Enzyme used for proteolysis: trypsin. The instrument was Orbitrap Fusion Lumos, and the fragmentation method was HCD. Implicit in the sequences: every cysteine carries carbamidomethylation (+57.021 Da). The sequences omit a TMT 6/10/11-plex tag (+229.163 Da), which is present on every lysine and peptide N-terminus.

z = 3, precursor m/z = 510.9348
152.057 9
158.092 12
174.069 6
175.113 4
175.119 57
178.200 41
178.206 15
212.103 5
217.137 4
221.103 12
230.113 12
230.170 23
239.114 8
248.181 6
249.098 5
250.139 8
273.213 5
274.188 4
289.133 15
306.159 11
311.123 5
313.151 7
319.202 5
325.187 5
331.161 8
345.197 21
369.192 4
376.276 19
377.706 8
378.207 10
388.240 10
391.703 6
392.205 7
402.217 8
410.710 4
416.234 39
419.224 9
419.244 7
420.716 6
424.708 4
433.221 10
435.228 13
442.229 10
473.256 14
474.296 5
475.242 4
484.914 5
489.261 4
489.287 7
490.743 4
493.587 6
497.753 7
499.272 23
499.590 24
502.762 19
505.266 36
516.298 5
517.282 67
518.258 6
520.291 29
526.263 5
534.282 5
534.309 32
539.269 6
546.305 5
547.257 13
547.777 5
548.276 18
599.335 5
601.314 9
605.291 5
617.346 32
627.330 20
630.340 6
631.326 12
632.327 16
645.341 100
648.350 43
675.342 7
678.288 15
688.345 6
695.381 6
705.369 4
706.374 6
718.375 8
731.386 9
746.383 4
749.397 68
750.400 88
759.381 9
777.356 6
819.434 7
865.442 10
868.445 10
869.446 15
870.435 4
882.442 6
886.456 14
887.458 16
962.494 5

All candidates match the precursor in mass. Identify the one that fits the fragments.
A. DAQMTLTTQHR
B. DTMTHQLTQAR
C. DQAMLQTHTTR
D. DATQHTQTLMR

Option D. The b and y ions that match come to 5 for A, 2 for B, 4 for C and 13 for D.

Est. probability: 0.99
Fragment matches:
ion	m/z
b4	645.34
y6	749.40
b3	517.28
y1	175.12
y5	648.35
b2	416.23
a4	617.35
y4	520.29
b3-H2O	499.27
intact tag	230.17
b1	345.20
b4-H2O	627.33
y7 isotope	887.46
y2-NH3	289.13
y7	886.46
int HT-H2O	221.10
y1-NH3	158.09
int TQ	230.11
y5-NH3	631.33
y2	306.16
b6++	442.23
a2	388.24
y7-H2O	868.45
b6-H2O	865.44
b6-H2O++	433.22
y6-H2O	731.39
int TQT	331.16
y3-NH3	402.22
int HT	239.11
int TQT-H2O	313.15
y3	419.24
a3	489.29
y5-H2O	630.34
b5++	391.70
b8-H2O++	547.78
int TQ-H2O	212.10